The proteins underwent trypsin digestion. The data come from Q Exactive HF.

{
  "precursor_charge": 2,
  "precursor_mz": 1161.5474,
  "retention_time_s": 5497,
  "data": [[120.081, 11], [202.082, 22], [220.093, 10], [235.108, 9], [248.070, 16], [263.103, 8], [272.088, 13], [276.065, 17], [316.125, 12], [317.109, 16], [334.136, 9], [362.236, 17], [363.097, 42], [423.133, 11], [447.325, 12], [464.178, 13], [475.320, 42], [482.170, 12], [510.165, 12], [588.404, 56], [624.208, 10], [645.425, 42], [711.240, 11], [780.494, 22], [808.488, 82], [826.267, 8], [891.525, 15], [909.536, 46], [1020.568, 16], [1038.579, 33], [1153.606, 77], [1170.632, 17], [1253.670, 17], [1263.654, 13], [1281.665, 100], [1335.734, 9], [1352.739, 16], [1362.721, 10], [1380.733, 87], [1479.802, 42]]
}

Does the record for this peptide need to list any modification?
Yes. Modification(s): a TMTpro tag on the N-terminus and carbamidomethylation on C13.

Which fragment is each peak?
120.081 is imm F, 202.082 is y2-H2O, 220.093 is y2, 235.108 is int DF-CO, 248.070 is int SC(+57.02), 263.103 is int DF, 276.065 is int C(+57.02)D, 316.125 is y3-H2O, 317.109 is y3-NH3, 334.136 is y3, 362.236 is b1, 363.097 is int SC(+57.02)D, 423.133 is int C(+57.02)DF, 447.325 is a2, 464.178 is y4-NH3, 475.320 is b2, 510.165 is int SC(+57.02)DF, 588.404 is b3, 645.425 is b4, 780.494 is a5, 808.488 is b5, 826.267 is y7-NH3, 891.525 is b6-H2O, 909.536 is b6, 1020.568 is b7-H2O, 1038.579 is b7, 1153.606 is b8, 1253.670 is a9, 1263.654 is b9-H2O, 1281.665 is b9, 1352.739 is a10, 1362.721 is b10-H2O, 1380.733 is b10, 1479.802 is b11

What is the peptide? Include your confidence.
#1 (+304.21)-GILGYTEDQVVSC(+57.02)DFNSN | very high

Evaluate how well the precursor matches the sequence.
The calculated value is m/z 1161.5476, and the resulting error is -0.2 ppm.

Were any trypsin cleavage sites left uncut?
Missed cleavages: none.

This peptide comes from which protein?
Glyceraldehyde-3-phosphate dehydrogenase (Gapdh, P04797), residues 270 to 287; it is shared, with other genes numbering 9.